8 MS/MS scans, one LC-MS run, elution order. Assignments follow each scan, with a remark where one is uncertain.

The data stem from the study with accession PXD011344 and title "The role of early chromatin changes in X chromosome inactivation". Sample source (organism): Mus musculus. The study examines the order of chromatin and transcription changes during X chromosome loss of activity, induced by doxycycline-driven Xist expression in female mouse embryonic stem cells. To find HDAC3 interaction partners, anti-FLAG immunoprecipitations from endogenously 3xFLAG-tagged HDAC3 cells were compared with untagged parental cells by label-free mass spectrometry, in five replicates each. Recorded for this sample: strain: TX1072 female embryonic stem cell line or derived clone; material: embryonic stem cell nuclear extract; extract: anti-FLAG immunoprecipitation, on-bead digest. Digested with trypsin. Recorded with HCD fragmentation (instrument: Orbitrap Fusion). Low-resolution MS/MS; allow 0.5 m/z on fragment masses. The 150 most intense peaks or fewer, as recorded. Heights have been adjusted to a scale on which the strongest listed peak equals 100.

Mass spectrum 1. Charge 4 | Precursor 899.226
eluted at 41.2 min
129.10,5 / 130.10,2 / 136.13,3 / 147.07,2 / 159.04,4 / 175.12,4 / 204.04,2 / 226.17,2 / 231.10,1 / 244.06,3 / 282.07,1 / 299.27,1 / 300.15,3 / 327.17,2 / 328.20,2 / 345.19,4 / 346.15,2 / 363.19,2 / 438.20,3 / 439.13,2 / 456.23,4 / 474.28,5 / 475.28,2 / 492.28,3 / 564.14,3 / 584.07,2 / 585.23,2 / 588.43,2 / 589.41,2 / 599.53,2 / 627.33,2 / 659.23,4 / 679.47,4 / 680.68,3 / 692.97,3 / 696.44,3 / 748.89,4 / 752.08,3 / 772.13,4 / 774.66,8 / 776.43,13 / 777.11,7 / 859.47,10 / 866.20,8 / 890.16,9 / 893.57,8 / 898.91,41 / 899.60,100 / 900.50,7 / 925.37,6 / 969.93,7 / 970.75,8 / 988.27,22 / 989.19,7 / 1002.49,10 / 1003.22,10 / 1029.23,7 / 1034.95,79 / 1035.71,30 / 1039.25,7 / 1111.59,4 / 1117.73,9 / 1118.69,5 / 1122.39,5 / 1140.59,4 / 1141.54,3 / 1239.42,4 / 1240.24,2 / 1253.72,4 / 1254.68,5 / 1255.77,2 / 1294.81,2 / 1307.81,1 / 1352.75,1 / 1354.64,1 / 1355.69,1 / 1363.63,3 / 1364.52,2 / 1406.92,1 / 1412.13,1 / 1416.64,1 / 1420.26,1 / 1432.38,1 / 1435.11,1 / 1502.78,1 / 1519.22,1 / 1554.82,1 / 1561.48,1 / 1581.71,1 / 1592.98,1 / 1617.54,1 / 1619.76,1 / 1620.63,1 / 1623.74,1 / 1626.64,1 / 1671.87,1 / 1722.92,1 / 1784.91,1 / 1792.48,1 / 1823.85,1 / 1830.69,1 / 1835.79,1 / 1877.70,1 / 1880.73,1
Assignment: SSSTEPPPPVRQEPAPKPNNKTPAILYTYSGLR at M+1
Assignment confidence: firm
Annotated peaks:
m/z 1034.95: y28³⁺
m/z 859.47: y7
m/z 1002.49: y27³⁺
m/z 1117.73: b11-H2O
m/z 866.20: y23-H2O³⁺
m/z 893.57: b17²⁺
m/z 969.93: y26³⁺
m/z 474.28: b5-H2O
m/z 1118.69: b11-H2O 13C
m/z 1254.68: b24²⁺
m/z 1253.72: y11
m/z 696.44: y6
m/z 244.06: b3-H2O
m/z 136.13: immonium Y
m/z 492.28: b5
m/z 627.33: y11²⁺
m/z 327.17: y3-H2O
m/z 147.07: a2
m/z 475.28: b5-H2O 13C
m/z 363.19: b4

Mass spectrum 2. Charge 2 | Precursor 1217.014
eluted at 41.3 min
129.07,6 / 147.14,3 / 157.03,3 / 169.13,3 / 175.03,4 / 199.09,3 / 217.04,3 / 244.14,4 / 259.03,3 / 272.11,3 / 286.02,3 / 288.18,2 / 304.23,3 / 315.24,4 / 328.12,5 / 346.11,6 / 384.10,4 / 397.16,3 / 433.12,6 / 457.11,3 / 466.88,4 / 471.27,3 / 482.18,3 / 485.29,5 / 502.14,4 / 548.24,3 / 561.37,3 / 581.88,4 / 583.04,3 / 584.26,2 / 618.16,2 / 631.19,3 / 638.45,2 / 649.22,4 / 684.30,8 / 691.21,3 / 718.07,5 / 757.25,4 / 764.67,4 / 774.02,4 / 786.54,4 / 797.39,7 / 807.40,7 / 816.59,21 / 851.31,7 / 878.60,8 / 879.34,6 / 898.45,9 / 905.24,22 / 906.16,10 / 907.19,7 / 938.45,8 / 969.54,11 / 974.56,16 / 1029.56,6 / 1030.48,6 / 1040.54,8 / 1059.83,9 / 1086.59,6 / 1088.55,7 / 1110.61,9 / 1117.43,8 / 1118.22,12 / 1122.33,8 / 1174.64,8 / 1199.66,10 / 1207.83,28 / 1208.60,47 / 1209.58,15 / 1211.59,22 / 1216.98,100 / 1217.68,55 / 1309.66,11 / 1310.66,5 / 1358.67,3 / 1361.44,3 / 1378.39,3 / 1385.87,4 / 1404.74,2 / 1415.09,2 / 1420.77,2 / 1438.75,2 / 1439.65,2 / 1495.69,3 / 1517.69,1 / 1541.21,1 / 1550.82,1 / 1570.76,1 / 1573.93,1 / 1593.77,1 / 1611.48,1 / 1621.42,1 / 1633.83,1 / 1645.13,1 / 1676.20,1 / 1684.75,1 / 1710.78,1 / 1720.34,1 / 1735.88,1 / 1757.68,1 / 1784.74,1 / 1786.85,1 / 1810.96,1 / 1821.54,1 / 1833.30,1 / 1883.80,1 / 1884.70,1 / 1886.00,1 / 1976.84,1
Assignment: SSEESESDSGETPAAATLTTS[Phospho]PAK
Assignment confidence: firm
Annotated peaks:
m/z 1208.60: y12
m/z 1207.83: p-H2O²⁺
m/z 1211.59: y13-H3PO4
m/z 1209.58: y12 13C
m/z 1309.66: y13
m/z 969.54: y9
m/z 1110.61: y12-H3PO4
m/z 898.45: y8
m/z 684.30: y6
m/z 1040.54: y10
m/z 938.45: b9
m/z 851.31: b8
m/z 797.39: y7
m/z 129.07: y1-H2O
m/z 433.12: b4
m/z 485.29: y5-H3PO4
m/z 1310.66: y13 13C
m/z 175.03: b2
m/z 315.24: y3
m/z 502.14: b5-H2O
m/z 384.10: y4-H3PO4
m/z 649.22: b6
m/z 482.18: y4
m/z 631.19: b6-H2O
m/z 304.23: b3
m/z 1495.69: y15
m/z 286.02: b3-H2O
m/z 157.03: b2-H2O
m/z 1420.77: y14-H2O
m/z 1438.75: y14
m/z 1439.65: y14 13C
m/z 1517.69: b16-H2O

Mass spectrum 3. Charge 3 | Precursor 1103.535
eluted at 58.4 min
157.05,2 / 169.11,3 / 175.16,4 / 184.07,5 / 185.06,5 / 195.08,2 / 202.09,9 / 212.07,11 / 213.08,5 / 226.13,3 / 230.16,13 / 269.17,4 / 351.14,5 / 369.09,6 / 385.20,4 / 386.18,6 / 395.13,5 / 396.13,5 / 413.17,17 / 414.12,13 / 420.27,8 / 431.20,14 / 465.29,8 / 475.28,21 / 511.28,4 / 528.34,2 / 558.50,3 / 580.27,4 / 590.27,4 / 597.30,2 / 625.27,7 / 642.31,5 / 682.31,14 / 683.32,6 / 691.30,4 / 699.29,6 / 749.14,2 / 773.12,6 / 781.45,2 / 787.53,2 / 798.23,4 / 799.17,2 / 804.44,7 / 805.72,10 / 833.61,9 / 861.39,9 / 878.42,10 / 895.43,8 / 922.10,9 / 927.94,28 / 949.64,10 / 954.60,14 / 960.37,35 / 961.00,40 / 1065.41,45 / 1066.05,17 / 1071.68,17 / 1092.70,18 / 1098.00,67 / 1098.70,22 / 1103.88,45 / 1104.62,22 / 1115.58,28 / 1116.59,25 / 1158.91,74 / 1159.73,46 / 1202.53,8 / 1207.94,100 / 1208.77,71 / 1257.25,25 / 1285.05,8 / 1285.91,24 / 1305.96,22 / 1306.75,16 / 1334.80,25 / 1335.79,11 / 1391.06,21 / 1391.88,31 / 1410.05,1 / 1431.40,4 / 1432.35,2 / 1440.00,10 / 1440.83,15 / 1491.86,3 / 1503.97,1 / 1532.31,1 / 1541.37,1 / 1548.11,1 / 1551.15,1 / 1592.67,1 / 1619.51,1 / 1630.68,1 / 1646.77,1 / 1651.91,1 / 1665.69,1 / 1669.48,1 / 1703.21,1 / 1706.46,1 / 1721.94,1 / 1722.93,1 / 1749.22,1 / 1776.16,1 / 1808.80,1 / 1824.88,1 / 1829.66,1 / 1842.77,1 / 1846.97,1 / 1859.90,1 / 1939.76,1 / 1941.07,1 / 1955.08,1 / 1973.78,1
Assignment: QTSNPNGPVPQYQTTTRVGS[Phospho]PLTLTDAQTR
Assignment confidence: fair
Other contenders: QTSNPNGPVPQYQTTT[Phospho]RVGSPLTLTDAQTR [speculative]
The fragments leave the site open.
Annotated peaks (first sequence):
m/z 1207.94: y21²⁺
m/z 1158.91: y20²⁺ or y21-H3PO4²⁺
m/z 960.37: y26³⁺
m/z 1115.58: y10
m/z 1116.59: y10 13C
m/z 1257.25: y22²⁺
m/z 1305.96: y23²⁺
m/z 1098.70: y10-NH3
m/z 1391.06: y25²⁺ or y26-H3PO4²⁺
m/z 475.28: y4
m/z 413.17: b4-H2O
m/z 431.20: b4
m/z 682.31: b7-NH3
m/z 230.16: b2
m/z 212.07: b2-H2O
m/z 1440.00: y26²⁺
m/z 949.64: y17²⁺
m/z 805.72: y21³⁺
m/z 878.42: b9-NH3
m/z 202.09: a2
m/z 895.43: b9
m/z 1202.53: b22²⁺
m/z 1285.05: y24-H3PO4²⁺
m/z 625.27: b6-NH3
m/z 804.44: y7
m/z 683.32: b7-NH3 13C
m/z 699.29: b7
m/z 386.18: y3-H2O
m/z 642.31: b6
m/z 691.30: y6
m/z 511.28: b5-NH3
m/z 590.27: y5
m/z 175.16: y1
m/z 558.50: y10²⁺
m/z 528.34: b5
m/z 749.14: y14-H3PO4²⁺
m/z 787.53: y7-NH3

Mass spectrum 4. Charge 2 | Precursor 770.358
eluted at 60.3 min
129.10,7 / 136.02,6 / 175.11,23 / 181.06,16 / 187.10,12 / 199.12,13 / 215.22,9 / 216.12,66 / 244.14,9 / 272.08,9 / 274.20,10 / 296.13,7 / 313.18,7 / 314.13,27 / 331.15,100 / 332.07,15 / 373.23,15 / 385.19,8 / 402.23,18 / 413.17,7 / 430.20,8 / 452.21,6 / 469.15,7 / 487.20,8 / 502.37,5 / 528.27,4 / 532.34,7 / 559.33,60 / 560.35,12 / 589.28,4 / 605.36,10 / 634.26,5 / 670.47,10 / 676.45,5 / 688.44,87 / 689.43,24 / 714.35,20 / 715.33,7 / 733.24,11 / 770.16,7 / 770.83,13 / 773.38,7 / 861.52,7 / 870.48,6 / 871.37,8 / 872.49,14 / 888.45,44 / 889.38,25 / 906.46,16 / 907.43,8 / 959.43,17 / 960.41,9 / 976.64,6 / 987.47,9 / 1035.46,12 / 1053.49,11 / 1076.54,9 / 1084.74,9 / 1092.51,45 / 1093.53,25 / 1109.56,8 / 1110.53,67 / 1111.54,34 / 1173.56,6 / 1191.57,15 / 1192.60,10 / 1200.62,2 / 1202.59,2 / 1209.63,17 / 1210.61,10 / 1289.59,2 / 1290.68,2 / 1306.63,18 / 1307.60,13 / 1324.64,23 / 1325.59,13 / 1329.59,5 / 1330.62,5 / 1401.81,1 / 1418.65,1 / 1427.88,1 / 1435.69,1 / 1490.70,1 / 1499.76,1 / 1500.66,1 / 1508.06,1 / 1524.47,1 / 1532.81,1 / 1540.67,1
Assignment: SQDVGFW[Dioxidation]EGEVVR
Assignment confidence: good
Annotated peaks:
m/z 331.15: b3
m/z 688.44: y6
m/z 1110.53: y9
m/z 216.12: b2
m/z 559.33: y5
m/z 1092.51: y9-H2O
m/z 888.45: y7-H2O
m/z 1111.54: y9 13C
m/z 314.13: b3-NH3
m/z 689.43: y6 13C
m/z 1324.64: y11
m/z 175.11: y1
m/z 402.23: a4
m/z 1306.63: y11-H2O
m/z 1209.63: y10
m/z 906.46: y7
m/z 1191.57: y10-H2O
m/z 373.23: y3
m/z 199.12: b2-NH3
m/z 1325.59: y11 13C
m/z 1035.46: y8-H2O
m/z 560.35: y5 13C
m/z 1053.49: y8
m/z 605.36: y10²⁺
m/z 1210.61: y10 13C
m/z 274.20: y2
m/z 487.20: b5
m/z 430.20: b4
m/z 907.43: y7 13C
m/z 313.18: b3-H2O
m/z 469.15: b5-H2O
m/z 413.17: b4-NH3
m/z 634.26: b6
m/z 502.37: y4
m/z 1435.69: y12-NH3

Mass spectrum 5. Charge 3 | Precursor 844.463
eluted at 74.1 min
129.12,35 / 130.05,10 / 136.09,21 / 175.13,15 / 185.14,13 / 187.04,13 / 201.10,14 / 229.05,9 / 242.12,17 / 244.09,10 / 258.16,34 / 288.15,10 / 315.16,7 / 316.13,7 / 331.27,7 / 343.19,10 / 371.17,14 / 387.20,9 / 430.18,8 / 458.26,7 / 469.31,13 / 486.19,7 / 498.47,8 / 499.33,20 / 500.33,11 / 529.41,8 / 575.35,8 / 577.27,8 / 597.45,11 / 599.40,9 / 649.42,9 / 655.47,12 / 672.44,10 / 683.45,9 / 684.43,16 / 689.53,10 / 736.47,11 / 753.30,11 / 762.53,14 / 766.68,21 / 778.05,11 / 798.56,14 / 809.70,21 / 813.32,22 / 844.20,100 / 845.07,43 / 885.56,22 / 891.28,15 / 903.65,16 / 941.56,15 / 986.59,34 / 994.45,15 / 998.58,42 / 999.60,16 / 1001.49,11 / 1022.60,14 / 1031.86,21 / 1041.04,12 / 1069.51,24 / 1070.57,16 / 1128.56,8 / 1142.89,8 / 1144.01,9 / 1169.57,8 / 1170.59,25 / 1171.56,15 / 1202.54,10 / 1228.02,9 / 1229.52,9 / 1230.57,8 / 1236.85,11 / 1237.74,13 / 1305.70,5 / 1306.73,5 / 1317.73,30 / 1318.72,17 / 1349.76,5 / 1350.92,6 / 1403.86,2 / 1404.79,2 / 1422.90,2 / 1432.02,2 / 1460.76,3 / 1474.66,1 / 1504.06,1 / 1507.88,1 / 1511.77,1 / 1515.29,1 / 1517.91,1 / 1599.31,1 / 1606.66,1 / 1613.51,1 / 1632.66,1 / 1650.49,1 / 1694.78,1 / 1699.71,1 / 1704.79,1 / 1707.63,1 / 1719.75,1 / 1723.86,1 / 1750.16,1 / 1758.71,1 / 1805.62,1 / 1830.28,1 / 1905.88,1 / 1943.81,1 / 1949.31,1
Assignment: IQKVPPVPEAELTDQSWLPAGVR at M+1
Assignment confidence: firm
Annotated peaks:
m/z 1170.59: b11-H2O or b22-NH3²⁺
m/z 885.56: y8
m/z 1031.86: y19²⁺
m/z 499.33: y5
m/z 242.12: b2
m/z 175.13: y1
m/z 798.56: y7
m/z 762.53: b7
m/z 469.31: b4
m/z 736.47: y13²⁺
m/z 1229.52: y11
m/z 1128.56: y10
m/z 1169.57: b22-H2O²⁺
m/z 430.18: b8²⁺
m/z 1230.57: y11 13C
m/z 331.27: y3
m/z 1517.91: b14

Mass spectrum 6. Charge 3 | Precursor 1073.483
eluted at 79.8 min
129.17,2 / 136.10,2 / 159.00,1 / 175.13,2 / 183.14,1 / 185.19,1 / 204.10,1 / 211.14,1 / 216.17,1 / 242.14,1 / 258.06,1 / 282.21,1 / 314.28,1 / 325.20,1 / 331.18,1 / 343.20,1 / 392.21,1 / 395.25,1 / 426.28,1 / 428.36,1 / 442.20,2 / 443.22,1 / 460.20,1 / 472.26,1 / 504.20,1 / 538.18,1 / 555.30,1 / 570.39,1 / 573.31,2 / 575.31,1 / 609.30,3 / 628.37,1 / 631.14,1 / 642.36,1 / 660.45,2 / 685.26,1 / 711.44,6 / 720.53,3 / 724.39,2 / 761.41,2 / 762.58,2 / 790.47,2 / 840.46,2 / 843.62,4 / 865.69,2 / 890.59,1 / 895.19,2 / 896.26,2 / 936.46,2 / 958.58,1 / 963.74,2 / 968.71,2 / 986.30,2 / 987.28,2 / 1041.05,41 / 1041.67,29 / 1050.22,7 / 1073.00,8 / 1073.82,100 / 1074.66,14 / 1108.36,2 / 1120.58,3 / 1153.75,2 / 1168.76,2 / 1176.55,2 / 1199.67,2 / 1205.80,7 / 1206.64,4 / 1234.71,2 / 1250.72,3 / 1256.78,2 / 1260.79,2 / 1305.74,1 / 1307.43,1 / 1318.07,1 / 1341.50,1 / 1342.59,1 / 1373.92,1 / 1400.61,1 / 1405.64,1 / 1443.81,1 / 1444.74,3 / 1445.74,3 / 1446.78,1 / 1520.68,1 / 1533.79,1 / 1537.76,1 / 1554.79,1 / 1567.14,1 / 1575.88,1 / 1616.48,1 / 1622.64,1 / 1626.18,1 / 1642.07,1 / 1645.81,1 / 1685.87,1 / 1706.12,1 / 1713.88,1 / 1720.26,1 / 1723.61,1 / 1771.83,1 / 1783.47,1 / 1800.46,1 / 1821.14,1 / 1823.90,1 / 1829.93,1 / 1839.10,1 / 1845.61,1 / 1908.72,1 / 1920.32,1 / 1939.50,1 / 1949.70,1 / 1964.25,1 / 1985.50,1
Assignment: LSDRLGS[Phospho]PVDGLQDMDRDDLTDDSVFTR
Assignment confidence: good
Annotated peaks:
m/z 1041.05: p-H3PO4³⁺
m/z 1050.22: y18²⁺
m/z 1205.80: y21²⁺
m/z 711.44: b7-H3PO4
m/z 843.62: y14²⁺
m/z 720.53: y12²⁺
m/z 609.30: y5
m/z 1120.58: b10
m/z 175.13: y1
m/z 1256.78: b23-H3PO4²⁺
m/z 724.39: y6
m/z 890.59: b16²⁺
m/z 472.26: b4
m/z 1305.74: b23²⁺
m/z 642.36: b6
m/z 183.14: b2-H2O
m/z 258.06: y2-H2O
m/z 504.20: y4-H2O
m/z 1533.79: b14

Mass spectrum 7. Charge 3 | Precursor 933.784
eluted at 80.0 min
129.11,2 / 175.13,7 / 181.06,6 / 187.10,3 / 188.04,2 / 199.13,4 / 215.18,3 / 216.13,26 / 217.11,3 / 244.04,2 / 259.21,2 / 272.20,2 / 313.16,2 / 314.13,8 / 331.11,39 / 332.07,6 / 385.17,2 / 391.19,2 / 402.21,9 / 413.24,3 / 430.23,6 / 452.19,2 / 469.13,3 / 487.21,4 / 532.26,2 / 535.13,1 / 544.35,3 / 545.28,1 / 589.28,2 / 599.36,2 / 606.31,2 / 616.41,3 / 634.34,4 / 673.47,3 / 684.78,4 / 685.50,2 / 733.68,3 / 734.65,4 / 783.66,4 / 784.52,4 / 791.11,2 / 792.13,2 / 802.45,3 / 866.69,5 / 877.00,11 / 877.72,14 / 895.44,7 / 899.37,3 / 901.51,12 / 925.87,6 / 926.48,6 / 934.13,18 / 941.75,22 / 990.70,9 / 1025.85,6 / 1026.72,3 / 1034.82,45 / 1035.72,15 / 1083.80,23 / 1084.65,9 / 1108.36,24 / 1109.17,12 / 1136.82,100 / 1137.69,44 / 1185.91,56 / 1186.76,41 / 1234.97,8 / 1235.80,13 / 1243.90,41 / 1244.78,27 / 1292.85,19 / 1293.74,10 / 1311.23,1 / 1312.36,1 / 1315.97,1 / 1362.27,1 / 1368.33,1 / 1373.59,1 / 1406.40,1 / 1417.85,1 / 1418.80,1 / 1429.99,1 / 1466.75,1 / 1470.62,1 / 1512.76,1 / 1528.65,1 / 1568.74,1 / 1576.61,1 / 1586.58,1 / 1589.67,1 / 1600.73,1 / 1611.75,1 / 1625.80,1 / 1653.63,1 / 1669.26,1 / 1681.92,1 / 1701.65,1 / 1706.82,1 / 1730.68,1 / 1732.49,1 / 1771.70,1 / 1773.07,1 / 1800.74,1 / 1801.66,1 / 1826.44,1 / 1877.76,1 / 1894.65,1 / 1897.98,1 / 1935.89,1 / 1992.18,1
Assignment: SQDVGFWEGEVVRELS[Phospho]VEEQIKR
Assignment confidence: good
Annotated peaks:
m/z 1136.82: y19-H3PO4²⁺
m/z 1185.91: y19²⁺
m/z 1034.82: y17-H3PO4²⁺
m/z 1243.90: y21-H3PO4²⁺
m/z 331.11: b3
m/z 216.13: b2
m/z 1108.36: y18-H3PO4²⁺
m/z 1083.80: y17²⁺
m/z 941.75: y16-H3PO4²⁺ or b16-NH3²⁺
m/z 1292.85: y21²⁺
m/z 901.51: y7
m/z 877.00: y15-H3PO4²⁺
m/z 402.21: a4 or y6²⁺
m/z 990.70: y16²⁺ or b17-H2O²⁺
m/z 314.13: b3-NH3
m/z 175.13: y1
m/z 925.87: y15²⁺
m/z 430.23: b4
m/z 866.69: b15²⁺
m/z 487.21: b5
m/z 199.13: b2-NH3
m/z 634.34: b6
m/z 684.78: y11-H3PO4²⁺
m/z 734.65: y12-H3PO4²⁺
m/z 783.66: y12²⁺
m/z 673.47: y5
m/z 469.13: b5-H2O
m/z 413.24: b4-NH3
m/z 544.35: y4
m/z 616.41: b6-H2O
m/z 313.16: b3-H2O
m/z 606.31: a6

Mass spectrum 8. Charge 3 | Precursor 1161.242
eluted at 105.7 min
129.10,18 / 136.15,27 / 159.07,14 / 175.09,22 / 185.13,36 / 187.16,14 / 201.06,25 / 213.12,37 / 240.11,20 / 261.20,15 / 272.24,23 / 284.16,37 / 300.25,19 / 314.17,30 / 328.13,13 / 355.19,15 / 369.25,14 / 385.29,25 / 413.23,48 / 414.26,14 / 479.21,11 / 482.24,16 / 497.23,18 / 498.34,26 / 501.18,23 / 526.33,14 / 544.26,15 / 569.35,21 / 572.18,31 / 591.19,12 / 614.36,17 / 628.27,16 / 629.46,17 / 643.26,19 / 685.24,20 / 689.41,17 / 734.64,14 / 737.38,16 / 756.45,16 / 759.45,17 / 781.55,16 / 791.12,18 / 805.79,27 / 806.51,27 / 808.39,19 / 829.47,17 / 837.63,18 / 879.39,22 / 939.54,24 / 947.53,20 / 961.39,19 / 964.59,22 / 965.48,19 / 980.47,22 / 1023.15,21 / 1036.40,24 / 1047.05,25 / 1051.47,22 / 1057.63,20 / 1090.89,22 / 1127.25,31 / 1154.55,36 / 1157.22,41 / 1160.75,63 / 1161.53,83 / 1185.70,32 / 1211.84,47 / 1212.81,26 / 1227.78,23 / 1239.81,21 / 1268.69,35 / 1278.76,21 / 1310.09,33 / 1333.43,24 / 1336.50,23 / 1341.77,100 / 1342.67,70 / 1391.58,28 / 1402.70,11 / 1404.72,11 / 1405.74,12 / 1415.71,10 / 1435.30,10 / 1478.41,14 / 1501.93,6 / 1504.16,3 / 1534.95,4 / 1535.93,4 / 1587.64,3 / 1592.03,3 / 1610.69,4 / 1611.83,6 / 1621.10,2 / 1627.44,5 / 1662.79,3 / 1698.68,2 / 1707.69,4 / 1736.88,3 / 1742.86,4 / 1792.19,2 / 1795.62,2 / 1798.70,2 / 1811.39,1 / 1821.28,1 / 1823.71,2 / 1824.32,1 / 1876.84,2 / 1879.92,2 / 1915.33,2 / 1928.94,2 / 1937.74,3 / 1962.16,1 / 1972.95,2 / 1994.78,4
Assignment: LVAEISSVFLDCLYTTDPVTQGNQMN[Deamidated]GSPKPR
Assignment confidence: good
Other contenders: LVAEISSVFLDCLYTTDPVTQ[Deamidated]GNQMNGSPKPR [speculative]
The fragments leave the site open.
Annotated peaks (first sequence):
m/z 1341.77: y24²⁺
m/z 413.23: b4
m/z 1211.84: y22²⁺
m/z 213.12: b2
m/z 284.16: b3
m/z 1154.55: y21²⁺
m/z 185.13: a2
m/z 1268.69: y23²⁺
m/z 1391.58: y25²⁺
m/z 136.15: immonium Y
m/z 806.51: y15²⁺
m/z 498.34: a5
m/z 385.29: a4
m/z 272.24: y2
m/z 175.09: y1
m/z 1090.89: y30³⁺
m/z 497.23: y4
m/z 756.45: y7
m/z 781.55: b8-H2O
m/z 526.33: b5
m/z 414.26: b4 13C
m/z 479.21: y4-H2O
m/z 1415.71: y13
m/z 1435.30: y26²⁺
m/z 1611.83: y15
m/z 1928.94: y18